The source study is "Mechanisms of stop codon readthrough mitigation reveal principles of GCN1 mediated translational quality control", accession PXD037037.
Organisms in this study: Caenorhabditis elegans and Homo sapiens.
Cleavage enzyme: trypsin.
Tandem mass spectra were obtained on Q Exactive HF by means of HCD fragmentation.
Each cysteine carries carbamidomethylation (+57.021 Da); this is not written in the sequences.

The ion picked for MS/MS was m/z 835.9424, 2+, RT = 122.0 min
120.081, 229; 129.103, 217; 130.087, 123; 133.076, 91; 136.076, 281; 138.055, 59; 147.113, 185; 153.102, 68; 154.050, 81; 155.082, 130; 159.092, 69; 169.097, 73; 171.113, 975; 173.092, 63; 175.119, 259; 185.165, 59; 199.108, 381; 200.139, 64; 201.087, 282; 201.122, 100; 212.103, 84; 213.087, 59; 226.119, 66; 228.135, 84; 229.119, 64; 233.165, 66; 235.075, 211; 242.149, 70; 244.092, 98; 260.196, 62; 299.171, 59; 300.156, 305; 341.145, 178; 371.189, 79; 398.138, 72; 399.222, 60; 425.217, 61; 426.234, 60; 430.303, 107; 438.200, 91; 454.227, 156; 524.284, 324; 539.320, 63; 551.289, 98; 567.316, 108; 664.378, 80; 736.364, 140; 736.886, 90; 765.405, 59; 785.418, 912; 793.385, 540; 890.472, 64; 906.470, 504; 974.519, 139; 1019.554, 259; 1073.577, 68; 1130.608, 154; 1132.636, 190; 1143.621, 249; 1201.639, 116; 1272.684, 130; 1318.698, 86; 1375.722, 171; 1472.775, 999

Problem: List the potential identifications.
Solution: {"TPPGGELIIGPDVSYR": "99%"}

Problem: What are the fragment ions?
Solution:
175.119 y1 +R
425.217 y3 +SY
524.284 y4 +V
736.364 y6 +PD
793.385 y7 +G
906.470 y8 +I
1019.554 y9 +I
1132.636 y10 +L
1318.698 y12 +GE
1375.722 y13 +G
1472.775 y14 +P
736.886 y14 2+
785.418 y15 2+ +P
199.108 b2 +TP
171.113 a2
155.082 internal-PG
212.103 internal-PGG
213.087 internal-PD
244.092 internal-GGE
300.156 internal-GEL
341.145 internal-PGGE
438.200 internal-PPGGE
454.227 internal-PGGEL
567.316 internal-PGGELI
136.076 immonium Y